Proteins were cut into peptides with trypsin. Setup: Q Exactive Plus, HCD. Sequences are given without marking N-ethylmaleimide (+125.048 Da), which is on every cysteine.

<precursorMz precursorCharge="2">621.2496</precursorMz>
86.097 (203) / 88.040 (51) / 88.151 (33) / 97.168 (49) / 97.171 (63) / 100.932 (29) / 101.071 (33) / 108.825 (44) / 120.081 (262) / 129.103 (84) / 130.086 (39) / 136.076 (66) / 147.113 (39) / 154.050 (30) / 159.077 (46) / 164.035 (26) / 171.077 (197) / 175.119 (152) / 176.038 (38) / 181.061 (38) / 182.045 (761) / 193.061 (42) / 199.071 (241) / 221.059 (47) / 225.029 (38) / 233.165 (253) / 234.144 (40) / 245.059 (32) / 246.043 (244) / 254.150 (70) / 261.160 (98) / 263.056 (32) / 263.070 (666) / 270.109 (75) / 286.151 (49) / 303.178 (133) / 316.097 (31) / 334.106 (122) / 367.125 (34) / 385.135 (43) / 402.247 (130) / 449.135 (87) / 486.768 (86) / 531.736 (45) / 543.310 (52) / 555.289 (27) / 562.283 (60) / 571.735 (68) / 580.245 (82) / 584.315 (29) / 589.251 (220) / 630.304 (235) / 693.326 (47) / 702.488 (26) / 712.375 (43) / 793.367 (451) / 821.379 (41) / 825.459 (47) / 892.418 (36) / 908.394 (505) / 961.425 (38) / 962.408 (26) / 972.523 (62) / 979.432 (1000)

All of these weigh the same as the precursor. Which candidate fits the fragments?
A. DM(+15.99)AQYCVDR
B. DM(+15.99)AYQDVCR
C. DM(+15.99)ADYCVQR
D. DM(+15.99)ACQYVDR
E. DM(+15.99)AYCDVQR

It is C, DM(+15.99)ADYCVQR. Number of matched b and y ions: 5 for A, 5 for B, 10 for C, 5 for D and 7 for E.

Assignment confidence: very high, 99%
Peak identities:
88.04 a1
101.07 imm Q
136.08 imm Y
175.12 y1
199.07 b2-CH4SO
245.06 b2-H2O
263.07 b2
270.11 b3-CH4SO
286.15 y2-NH3
303.18 y2
316.10 b3-H2O
334.11 b3
385.14 b4-CH4SO
402.25 y3
449.14 b4
589.25 precursor-CH4SO++
630.30 y4
793.37 y5
908.39 y6
961.43 y7-H2O
962.41 y7-NH3
979.43 y7